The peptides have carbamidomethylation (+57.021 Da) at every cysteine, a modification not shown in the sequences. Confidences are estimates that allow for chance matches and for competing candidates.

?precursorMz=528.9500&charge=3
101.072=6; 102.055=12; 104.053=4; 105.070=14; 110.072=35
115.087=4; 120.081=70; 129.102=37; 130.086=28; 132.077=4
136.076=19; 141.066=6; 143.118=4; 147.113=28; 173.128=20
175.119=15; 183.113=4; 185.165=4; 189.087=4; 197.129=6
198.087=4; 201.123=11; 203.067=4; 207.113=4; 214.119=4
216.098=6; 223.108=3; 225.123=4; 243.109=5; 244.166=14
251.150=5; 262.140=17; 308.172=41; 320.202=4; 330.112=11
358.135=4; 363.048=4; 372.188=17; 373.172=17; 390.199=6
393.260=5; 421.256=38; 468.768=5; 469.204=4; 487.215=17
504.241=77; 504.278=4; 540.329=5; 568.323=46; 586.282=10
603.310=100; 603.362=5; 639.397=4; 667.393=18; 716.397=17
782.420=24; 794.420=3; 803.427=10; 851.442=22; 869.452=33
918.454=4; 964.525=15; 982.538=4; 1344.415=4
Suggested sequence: AVHLFVDSLVNQDK 0.99
Modifications: none; Theoretical neutral mass: 1583.8308 Da; Matched intensity: 83%; From protein: Endothelial lipase (LIPG, Q9Y5X9); Location: 277-290; Organism: Homo sapiens; Measured neutral mass: 1583.828 Da
Annotated peaks: 603.310: y5, 504.241: y4, 120.081: imm F, 568.323: b5, 308.172: b3, 421.256: b4, 129.102: y1-H2O, 110.072: imm H, 869.452: b8, 147.113: y1, 130.086: y1-NH3, 782.420: b7, 851.442: b8-H2O, 173.128: internal-SL-CO, 667.393: b6, 716.397: y6, 372.188: y3-H2O, 373.172: y3-NH3, 262.140: y2, 487.215: y4-NH3, 964.525: b9-H2O, 201.123: internal-SL, 803.427: y7, 586.282: y5-NH3, 390.199: y3, 101.072: imm Q, 540.329: a5, 393.260: a4, 251.150: internal-HL, 243.109: internal-NQ, 918.454: y8, 143.118: a2, 214.119: internal-VN, 982.538: b9, 639.397: a6, 203.067: internal-DS, 183.113: internal-SL-H2O, 358.135: internal-NQD

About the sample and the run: The biological material was derived from Homo sapiens. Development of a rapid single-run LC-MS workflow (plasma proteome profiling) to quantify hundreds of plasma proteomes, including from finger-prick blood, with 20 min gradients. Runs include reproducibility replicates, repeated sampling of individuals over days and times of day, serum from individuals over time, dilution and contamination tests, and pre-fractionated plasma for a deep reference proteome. Sample details: extract: depleted plasma, basic reversed-phase peptide fraction; fraction: 6. enzyme=trypsin. Fragmentation = HCD.